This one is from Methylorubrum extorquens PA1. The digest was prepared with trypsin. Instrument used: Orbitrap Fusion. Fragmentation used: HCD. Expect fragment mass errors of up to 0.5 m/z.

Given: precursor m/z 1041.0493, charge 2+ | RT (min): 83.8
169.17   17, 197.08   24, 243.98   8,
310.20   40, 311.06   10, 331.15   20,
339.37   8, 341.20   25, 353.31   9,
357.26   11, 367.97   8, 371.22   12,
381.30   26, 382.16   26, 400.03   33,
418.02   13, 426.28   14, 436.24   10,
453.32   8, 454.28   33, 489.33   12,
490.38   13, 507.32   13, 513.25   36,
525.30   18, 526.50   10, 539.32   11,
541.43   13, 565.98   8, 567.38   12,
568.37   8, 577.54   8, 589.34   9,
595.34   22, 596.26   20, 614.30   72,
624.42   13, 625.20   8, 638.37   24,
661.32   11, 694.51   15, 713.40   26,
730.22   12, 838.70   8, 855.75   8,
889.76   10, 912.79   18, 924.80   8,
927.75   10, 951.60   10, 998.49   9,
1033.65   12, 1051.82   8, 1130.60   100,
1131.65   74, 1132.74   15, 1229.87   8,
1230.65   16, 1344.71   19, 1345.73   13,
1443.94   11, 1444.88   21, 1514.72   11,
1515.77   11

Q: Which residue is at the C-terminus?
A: Arginine [R].

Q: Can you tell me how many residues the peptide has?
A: 22 amino acid residues.

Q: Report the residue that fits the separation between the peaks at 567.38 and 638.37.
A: The gap comes to 70.99. The residue that fits is alanine (A), residue mass 71.04.

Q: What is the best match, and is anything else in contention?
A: SGIPVLAVDVPSGIDGDSGAVR
Confidence in the match: 99%
Could also be: none in contention

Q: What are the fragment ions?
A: 426.28: a5, 436.24: b5-H2O, 454.28: b5, 489.33: y5, 539.32: a6, 565.98: y12(2+), 567.38: b6, 638.37: b7, 661.32: y7, 912.79: y19(2+), 951.60: b10, 1033.65: y11, 1130.60: y12, 1131.65: y12+i, 1229.87: y13, 1344.71: y14, 1345.73: y14+i, 1443.94: y15, 1514.72: y16, 1515.77: y16+i

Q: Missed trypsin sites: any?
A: Missed cleavages: none.

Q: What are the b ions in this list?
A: b5, b6, b7 and b10.